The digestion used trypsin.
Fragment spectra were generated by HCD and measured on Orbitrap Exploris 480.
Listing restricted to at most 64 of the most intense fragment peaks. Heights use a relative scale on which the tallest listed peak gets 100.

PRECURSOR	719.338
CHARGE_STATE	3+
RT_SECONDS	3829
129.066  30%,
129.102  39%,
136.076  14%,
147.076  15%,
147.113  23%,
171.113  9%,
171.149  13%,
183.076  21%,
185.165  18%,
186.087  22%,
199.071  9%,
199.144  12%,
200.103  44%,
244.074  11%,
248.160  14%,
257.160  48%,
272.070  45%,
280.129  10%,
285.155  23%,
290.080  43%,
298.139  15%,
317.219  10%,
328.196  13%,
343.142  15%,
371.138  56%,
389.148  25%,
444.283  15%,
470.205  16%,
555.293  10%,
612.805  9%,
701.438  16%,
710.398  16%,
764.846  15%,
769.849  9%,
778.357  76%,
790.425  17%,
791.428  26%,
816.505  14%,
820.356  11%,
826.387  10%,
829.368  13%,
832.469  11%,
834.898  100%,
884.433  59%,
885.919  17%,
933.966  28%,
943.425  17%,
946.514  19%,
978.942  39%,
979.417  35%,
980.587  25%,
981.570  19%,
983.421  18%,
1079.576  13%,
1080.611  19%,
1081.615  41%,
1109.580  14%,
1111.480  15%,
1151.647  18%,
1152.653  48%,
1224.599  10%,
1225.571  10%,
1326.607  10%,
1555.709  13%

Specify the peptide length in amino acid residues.
Number of residues: 18.

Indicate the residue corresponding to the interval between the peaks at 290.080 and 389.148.
Peak-to-peak difference 99.068; matches valine (V), residue mass 99.068.

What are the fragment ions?
ion	m/z
y1 +K	147.113
y2 +T	248.160
y4 +PV	444.283
y7 +MTR	832.469
y8 +N	946.514
y9 +Y	1109.580
y9^2	555.293
y10 +D	1224.599
y10^2	612.805
y13 +DTD	1555.709
y13^2	778.357
y14^2 +I	834.898
y15^2 +V	884.433
y16^2 +V	933.966
b2 +EC[Carbamidomethyl]	290.080
b3 +V	389.148
y1-H2O	129.102
y13-NH3^2	769.849
y14-NH3^2	826.387
b2-H2O	272.070
b3-H2O	371.138
b4-H2O	470.205
internal VV-CO	171.149
internal VV	199.144
imm Y	136.076

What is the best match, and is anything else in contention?
EC[Carbamidomethyl]VVIDTDDYNMTRPVTK (very strong, 99%)

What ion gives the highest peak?
You are looking at y14^2 at m/z 834.898, which corresponds to the last 14 residues (IDTDDYNMTRPVTK), charge 2+.